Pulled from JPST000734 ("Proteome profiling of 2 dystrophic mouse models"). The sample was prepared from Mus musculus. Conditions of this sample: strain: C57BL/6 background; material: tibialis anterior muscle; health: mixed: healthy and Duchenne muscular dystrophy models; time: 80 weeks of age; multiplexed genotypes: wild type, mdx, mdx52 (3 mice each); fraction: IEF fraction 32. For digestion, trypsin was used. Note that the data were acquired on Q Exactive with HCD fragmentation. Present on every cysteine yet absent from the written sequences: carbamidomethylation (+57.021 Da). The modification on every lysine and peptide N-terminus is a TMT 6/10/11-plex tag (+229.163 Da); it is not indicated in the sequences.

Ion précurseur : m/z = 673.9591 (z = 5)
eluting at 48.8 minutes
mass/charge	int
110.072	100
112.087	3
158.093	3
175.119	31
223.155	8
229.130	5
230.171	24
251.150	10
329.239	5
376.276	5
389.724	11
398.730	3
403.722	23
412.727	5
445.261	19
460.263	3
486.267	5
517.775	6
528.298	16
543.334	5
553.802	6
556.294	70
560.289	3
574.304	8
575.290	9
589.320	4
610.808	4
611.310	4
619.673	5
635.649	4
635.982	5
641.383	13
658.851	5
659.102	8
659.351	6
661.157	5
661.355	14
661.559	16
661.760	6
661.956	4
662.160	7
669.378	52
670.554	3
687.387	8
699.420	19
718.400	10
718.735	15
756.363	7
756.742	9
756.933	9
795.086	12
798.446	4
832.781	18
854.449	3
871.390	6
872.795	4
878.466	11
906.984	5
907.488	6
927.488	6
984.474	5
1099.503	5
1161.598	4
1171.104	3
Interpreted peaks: none made
Candidate: no peptide assigned
Measured neutral mass: 3364.759 Da